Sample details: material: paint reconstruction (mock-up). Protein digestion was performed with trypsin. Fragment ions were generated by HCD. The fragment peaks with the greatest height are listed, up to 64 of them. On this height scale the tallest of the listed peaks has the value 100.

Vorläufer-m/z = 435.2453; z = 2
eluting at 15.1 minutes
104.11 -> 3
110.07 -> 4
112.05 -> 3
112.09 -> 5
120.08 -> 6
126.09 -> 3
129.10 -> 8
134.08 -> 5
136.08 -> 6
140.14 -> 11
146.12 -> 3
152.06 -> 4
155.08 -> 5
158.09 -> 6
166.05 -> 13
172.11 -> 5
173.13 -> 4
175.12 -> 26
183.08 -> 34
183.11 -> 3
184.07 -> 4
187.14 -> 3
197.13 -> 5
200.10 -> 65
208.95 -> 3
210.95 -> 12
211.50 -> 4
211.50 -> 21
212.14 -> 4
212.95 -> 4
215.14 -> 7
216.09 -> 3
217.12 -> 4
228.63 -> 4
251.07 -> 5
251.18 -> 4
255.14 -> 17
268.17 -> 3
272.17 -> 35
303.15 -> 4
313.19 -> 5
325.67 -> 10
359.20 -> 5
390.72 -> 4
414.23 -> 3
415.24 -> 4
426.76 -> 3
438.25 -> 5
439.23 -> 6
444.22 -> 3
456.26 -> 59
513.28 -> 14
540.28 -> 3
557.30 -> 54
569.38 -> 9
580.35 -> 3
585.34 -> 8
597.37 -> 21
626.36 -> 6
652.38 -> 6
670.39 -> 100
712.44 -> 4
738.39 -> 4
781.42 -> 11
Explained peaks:
ion	m/z
y1	175.12
y2	272.17
y3	359.20
y4	456.26
y4²⁺	228.63
y5	557.30
y6	670.39
b2	200.10
b3	313.19
b4	414.23
y1-NH3	158.09
y2-NH3	255.14
y4-H2O	438.25
y4-NH3	439.23
y5-NH3	540.28
y6-H2O	652.38
y7-NH3	781.42
y7-H2O²⁺	390.72
b2-NH3	183.08
a2	172.11
int(IT-CO)	187.14
int(IT-H2O)	197.13
int(IT)	215.14
imm. R-NH3	112.09
Top hit: AQITPSPR
Confidence in the match: 0.99
Molecular formula: C37H64N12O12 | Calculated mass: 868.4767 Da | Intensity explained: 66% | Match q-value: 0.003 | Measured neutral mass: 868.476 Da | Termini: one end was not made by the enzyme | Stretches of unproven order: A1-Q2